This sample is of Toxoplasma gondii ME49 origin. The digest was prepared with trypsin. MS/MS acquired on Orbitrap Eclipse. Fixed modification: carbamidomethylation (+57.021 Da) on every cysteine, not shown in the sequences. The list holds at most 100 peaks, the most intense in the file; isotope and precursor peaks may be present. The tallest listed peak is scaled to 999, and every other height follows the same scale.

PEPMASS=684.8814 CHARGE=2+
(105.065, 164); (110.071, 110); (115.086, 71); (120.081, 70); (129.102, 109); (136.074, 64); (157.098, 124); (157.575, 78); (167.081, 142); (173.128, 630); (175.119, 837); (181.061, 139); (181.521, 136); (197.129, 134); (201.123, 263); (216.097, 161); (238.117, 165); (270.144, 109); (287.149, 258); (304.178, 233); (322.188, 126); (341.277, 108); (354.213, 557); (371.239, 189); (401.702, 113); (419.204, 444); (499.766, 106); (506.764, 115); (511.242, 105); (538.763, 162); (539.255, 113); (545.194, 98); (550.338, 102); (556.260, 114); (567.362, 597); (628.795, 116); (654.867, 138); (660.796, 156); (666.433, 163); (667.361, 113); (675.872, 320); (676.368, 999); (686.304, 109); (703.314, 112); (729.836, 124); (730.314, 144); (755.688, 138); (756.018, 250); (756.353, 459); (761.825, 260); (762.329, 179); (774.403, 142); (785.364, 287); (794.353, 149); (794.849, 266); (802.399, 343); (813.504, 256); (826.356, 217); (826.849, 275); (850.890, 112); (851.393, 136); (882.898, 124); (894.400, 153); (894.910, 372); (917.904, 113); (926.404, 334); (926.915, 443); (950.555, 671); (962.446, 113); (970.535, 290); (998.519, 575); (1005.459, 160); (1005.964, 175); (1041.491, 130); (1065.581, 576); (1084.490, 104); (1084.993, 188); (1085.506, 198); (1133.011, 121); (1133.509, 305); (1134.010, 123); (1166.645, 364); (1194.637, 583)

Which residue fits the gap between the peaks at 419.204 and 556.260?
The spacing of 137.056 matches histidine (H), whose residue mass is 137.059.

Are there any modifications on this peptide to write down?
No, none to report.

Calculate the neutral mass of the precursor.
From (m/z − 1.00728) × 2 we get 1367.748 Da.

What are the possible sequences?
FRDHFVPVPVR [99%]

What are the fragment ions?
175.119: y1
371.239: y3
567.362: y5
666.433: y6
813.504: y7
950.555: y8
1065.581: y9
304.178: b2
419.204: b3
556.260: b4
802.399: b6
401.702: b6++
998.519: b8
499.766: b8++
1194.637: b10
354.213: y3-NH3
550.338: y5-NH3
287.149: b2-NH3
785.364: b6-NH3
774.403: a6
1166.645: a10
675.872: precursor-H2O++
676.368: precursor-NH3++
197.129: int(VP)
110.071: imm(H)
120.081: imm(F)

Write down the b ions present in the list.
b2, b3, b4, b6, b8 and b10.

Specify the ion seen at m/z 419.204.
That peak, m/z 419.204, is b3: the first 3 residues (FRD), charge 1+.